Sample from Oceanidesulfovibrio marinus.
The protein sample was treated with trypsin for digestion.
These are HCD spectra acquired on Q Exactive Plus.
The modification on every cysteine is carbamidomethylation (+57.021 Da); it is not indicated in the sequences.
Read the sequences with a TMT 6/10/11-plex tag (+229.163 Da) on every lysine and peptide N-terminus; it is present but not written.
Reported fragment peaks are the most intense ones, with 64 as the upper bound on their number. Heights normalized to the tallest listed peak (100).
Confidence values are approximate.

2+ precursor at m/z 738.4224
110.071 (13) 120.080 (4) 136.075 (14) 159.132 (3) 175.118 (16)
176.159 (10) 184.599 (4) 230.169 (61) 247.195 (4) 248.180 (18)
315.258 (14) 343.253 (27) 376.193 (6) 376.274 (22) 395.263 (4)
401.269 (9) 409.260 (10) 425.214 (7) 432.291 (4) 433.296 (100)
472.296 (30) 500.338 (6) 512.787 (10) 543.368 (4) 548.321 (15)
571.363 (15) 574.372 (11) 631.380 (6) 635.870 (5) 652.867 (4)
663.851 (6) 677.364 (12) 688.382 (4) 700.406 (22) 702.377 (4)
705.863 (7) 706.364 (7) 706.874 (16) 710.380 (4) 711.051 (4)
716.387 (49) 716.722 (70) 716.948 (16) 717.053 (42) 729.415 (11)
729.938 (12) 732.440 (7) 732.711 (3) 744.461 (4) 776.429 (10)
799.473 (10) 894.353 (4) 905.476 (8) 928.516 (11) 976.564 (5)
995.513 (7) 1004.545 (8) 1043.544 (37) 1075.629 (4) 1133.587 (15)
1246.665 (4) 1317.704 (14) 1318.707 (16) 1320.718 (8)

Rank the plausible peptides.
IEVEVEN[Deamidated]GK
Probability correct: 99%
Not ruled out: none close

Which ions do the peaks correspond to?
y(1) (376.274), y(2) (433.296), y(3) (548.321), y(4) (677.364), y(5) (776.429), y(6) (905.476), y(7) (1004.545), y(8) (1133.587), b(1) (343.253), b(2) (472.296), b(3) (571.363), b(4) (700.406), b(5) (799.473), b(6) (928.516), b(7) (1043.544), a(1) (315.258), a(3) (543.368), parent-H2O^2 (729.415), intact tag (230.169)

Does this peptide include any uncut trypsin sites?
No, none.

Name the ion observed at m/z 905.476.
m/z 905.476 = y(6); the last 6 residues (EVENGK), charge 1+.

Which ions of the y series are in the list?
y1, y2, y3, y4, y5, y6, y7 and y8.